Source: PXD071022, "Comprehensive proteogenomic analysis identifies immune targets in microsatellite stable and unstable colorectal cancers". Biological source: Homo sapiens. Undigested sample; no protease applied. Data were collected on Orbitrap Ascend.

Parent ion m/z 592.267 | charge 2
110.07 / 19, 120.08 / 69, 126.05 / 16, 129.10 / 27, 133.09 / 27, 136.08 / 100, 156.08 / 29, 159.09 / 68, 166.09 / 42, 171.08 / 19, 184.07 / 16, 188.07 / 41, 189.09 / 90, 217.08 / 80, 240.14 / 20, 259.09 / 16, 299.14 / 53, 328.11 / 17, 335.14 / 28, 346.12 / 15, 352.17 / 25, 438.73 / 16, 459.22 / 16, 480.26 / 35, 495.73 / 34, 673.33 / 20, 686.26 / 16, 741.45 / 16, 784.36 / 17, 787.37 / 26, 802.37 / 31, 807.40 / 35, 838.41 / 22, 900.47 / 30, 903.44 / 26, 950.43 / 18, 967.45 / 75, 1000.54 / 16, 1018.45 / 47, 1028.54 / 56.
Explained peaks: [(120.08, "imm(F)"), (159.09, "imm(W)"), (166.09, "y1"), (189.09, "a2"), (217.08, "b2"), (259.09, "int. EE"), (328.11, "b3-H2O"), (346.12, "b3"), (352.17, "y2"), (480.26, "y3"), (686.26, "b6-H2O"), (838.41, "y6"), (950.43, "y7-NH3"), (967.45, "y7"), (1018.45, "b8")]
Best candidate: SEEETQKWF - 0.99
Modified residues: none
Matched intensity: 46%
Backbone bonds with an ion: 5 of 8
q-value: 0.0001
Species: Homo sapiens
Residues whose order the peaks leave open: S1-E2, E4-Q6